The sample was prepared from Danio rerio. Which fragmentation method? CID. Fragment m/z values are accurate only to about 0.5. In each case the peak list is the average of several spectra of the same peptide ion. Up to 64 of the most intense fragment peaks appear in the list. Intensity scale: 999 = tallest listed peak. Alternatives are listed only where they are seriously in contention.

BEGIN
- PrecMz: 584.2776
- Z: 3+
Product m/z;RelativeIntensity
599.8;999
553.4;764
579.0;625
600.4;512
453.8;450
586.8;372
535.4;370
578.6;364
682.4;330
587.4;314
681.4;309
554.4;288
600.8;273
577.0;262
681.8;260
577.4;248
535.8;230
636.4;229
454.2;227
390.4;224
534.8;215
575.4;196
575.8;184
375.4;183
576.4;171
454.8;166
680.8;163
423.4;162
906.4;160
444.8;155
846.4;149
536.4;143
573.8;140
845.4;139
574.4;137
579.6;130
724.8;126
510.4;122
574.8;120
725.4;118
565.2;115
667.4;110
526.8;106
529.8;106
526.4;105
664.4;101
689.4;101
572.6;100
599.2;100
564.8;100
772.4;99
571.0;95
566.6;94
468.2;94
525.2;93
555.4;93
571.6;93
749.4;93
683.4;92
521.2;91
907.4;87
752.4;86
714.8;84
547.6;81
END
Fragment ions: 390.4: y3 +SQR; 553.4: y4 +Y; 682.4: y5 +E; 845.4: y6 +Y; 375.4: b3 +FAR; 453.8: b8^2; 599.8: b10^2 +YE; 681.4: b11^2 +Y; 578.6: prec-18^3; 554.4: y4 isotope; 683.4: y5 isotope
Ranked matches: {"FARPGTFEYEYSQR": "strong"}
Modified residues: none | Elemental formula: C80H111N21O24 | Monoisotopic mass: 1749.8111 Da | Share of listed intensity explained: 32% | Residues the ladder does not order: F1-R3, P4-E8, S12-R14